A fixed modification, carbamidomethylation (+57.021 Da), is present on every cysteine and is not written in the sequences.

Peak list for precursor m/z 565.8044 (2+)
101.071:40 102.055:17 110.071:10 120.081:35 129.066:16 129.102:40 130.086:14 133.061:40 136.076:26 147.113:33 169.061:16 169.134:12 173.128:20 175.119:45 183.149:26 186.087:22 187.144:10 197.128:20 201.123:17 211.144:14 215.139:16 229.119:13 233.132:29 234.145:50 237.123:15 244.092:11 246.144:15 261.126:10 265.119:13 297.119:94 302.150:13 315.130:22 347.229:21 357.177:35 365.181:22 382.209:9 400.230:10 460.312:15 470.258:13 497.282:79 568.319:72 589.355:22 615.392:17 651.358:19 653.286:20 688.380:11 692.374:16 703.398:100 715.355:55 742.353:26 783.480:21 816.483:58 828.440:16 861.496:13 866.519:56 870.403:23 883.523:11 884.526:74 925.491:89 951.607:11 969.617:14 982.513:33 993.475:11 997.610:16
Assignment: EGQINELISK
Estimated confidence: high
Formula: C48H83N13O18
Backbone bonds with an ion: 7 of 9
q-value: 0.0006
Protein: 60S ribosomal protein L7-1 (LOC107764206, A0A1S3XE32)
Residues: 235-244
Peak annotations: imm. Q at 101.07; a1 at 102.06; y1-H2O at 129.10; y1-NH3 at 130.09; y1 at 147.11; b2-H2O at 169.06; y2 at 234.15; b3-H2O at 297.12; b3 at 315.13; y3 at 347.23; internal INE at 357.18; y7-NH3²⁺ at 400.23; y4 at 460.31; internal INEL at 470.26; y5 at 589.36; b6-H2O at 653.29; y6 at 703.40; y7 at 816.48

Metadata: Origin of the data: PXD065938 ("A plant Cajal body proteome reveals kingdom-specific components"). Sample from Nicotiana benthamiana. The sample: material: leaf nuclear fractions and isolated Cajal bodies; extract: fluorescence-activated sorted nuclei and particles, crosslink reversed; method: label-free, Orbitrap Exploris 480, top20 HCD; pooled peak list. Cleaved with trypsin. Note that fragments of known charge are reported as if singly charged.